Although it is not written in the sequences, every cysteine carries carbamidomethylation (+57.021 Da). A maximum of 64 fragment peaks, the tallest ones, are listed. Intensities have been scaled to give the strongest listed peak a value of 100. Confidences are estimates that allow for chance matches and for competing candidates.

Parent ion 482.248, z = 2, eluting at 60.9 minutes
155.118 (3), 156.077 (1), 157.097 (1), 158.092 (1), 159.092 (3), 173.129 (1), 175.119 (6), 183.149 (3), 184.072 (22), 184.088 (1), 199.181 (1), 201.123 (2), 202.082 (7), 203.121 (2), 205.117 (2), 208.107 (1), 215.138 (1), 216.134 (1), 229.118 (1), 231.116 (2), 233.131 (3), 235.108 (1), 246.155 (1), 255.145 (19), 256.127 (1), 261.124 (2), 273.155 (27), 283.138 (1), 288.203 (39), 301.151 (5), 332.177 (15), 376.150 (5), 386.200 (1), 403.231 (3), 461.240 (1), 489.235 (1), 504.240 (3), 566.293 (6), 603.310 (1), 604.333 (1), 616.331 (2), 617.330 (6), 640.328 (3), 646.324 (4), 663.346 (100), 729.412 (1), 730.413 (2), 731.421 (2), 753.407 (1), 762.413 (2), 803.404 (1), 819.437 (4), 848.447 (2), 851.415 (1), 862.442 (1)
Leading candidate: GSGVPYDLR
Estimated probability: 99%
Modifications: none; Elemental formula: C42H66N12O14; Theoretical neutral mass: 962.4821 Da; Explained intensity: 77%; From protein: NADH-quinone oxidoreductase subunit C/D 2 (nuoC2, O67335); Protein positions: 414-422; Taxon: Aquifex aeolicus; Order not shown by the fragments: G1-S2
What each peak is: 663.346 = y5, 288.203 = y2, 273.155 = a4, 184.072 = b3-H2O, 332.177 = y5^2, 202.082 = b3, 175.119 = y1, 566.293 = y4, 376.150 = int. PYD, 301.151 = b4, 819.437 = y7, 646.324 = y5-NH3, 403.231 = y3, 201.123 = int. DL-CO, 261.124 = int. PY, 762.413 = y6, 489.235 = int. PYDL, 283.138 = b4-H2O, 229.118 = int. DL, 386.200 = y3-NH3, 158.092 = y1-NH3, 157.097 = int. GV

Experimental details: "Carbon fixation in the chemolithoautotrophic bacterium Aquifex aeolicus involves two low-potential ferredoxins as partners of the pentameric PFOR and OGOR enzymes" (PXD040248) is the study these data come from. Sample: Aquifex aeolicus. Experimental condition: strain: VF5; material: cells; medium: SME mineral medium with thiosulfate under H2/CO2; time: late exponential phase; extract: total protein extract (5% SDS), S-Trap digestion. Proteins were cut into peptides with trypsin. Acquisition details: instrument Q Exactive, fragmentation HCD.